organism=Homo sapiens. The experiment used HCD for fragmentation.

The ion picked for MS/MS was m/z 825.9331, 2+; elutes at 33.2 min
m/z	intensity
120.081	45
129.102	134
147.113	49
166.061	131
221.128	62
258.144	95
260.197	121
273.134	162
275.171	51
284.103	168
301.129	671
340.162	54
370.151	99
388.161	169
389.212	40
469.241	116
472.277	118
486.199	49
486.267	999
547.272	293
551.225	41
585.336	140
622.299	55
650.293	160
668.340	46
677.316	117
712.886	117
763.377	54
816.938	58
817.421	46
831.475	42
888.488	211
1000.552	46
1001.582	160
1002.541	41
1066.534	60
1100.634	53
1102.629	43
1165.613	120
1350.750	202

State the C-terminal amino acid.
It is lysine (K).

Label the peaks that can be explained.
147.113	y1
275.171	y2
389.212	y3
486.267	y4
585.336	y5
831.475	y7
888.488	y8
1001.582	y9
1350.750	y12
301.129	b2
388.161	b3
551.225	b4
650.293	b5
763.377	b6
1066.534	b9
1165.613	b10
129.102	y1-18
258.144	y2-17
469.241	y4-17
370.151	b3-18
273.134	a2
622.299	a5
817.421	precursor-17^2+
340.162	PNQ internal
120.081	imm. F

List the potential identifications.
YHSYVIGFVVPNQK (prob. 99%)

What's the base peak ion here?
Assignment for m/z 486.267: y4, i.e. the last 4 residues (PNQK), charge 1+.

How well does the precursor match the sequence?
Theoretical m/z = 825.9356, thus error = -3.0 ppm.

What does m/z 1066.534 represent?
m/z: 1066.534 | Ion: b9 | Description: the first 9 residues (YHSYVIGFV), charge 1+

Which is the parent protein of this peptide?
Fatty acid CoA ligase Acsl3 (ACSL3, O95573), residues 617 to 630.